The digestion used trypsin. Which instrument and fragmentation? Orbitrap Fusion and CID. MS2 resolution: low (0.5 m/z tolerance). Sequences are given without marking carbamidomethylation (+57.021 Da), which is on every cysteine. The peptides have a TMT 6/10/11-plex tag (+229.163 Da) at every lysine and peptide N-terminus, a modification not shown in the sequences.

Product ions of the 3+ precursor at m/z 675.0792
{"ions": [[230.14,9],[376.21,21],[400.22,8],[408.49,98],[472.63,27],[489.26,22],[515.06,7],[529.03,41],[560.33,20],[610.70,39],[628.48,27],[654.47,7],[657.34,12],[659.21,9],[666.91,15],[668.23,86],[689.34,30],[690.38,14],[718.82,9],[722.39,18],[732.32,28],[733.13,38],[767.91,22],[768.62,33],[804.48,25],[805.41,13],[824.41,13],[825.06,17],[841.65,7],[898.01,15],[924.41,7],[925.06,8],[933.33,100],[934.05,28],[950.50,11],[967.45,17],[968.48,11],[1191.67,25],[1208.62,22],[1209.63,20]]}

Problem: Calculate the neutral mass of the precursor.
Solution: 2022.216 Da, found by subtracting 1.00728 from the m/z and multiplying the difference by 3.

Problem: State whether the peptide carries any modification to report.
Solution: The answer is no.

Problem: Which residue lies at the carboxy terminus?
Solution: Residue: lysine (K).

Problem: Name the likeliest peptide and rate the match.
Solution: LKDGALYDEALK, 99%

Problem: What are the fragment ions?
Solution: y1 at 376.21 | b3 2+ at 408.49 | y2 at 489.26 | b6 2+ at 529.03 | y3 at 560.33 | b7 2+ at 610.70 | b8 2+ at 668.23 | y4 at 689.34 | y4 isotope at 690.38 | b9 2+ at 732.32 | b10 2+ at 767.91 | y5 at 804.48 | y5 isotope at 805.41 | b11 2+ at 824.41 | y6 at 967.45 | y6 isotope at 968.48 | a7 or y9-NH3 at 1191.67 | y9 at 1208.62 | y9 isotope at 1209.63

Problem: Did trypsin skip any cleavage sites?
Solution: 1 (after K2).